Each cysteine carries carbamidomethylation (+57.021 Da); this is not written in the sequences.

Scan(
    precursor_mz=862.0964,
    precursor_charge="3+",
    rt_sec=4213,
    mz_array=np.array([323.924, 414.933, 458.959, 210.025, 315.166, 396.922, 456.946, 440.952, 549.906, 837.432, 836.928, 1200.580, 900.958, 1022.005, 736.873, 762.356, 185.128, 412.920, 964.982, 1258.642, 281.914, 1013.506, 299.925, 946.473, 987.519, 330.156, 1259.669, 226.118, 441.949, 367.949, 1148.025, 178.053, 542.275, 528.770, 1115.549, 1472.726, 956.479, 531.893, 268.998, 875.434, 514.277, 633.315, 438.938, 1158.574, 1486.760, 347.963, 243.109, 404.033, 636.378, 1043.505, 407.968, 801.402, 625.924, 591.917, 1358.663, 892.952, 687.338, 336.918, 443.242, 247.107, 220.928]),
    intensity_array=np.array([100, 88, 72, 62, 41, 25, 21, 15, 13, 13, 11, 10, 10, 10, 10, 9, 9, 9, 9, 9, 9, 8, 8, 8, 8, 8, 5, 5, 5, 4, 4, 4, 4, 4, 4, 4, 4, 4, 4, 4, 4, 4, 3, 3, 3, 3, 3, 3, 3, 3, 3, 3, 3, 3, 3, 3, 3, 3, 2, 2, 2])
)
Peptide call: ALGGGWNQQTVTQQQTAKKEDPQA, probability 90%
Mods: none
Mass error: -0.1 ppm
Matched intensity: 23%
Bonds covered: 10 of 23
Observed mass: 2583.267 Da
Assigned peaks: 185.128 (b2+), 315.166 (y3+), 514.277 (a6+), 542.275 (b6+), 687.338 (y6+), 736.873 (y13++), 836.928 (y15++), 837.432 (y15++ isotope), 900.958 (y16++), 956.479 (y17-NH3++), 964.982 (y17++), 987.519 (y9+), 1013.506 (y18-NH3++), 1022.005 (y18++), 1115.549 (y10+), 1200.580 (y22++), 1472.726 (y13+)

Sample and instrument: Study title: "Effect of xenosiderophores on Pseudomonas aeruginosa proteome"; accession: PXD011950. Sample source (organism): Pseudomonas aeruginosa PAO1. Cells lysed by sonication; protein precipitated with ammonium acetate in methanol, reduced, alkylated and digested with trypsin; nanoLC-MS/MS on an EASY-nLC 1000 with a Q Exactive Plus, label-free shotgun proteomics. Conditions of this sample: strain: PAO1; material: cell lysate; medium: iron-starvation medium. Peptides were produced with trypsin as the protease.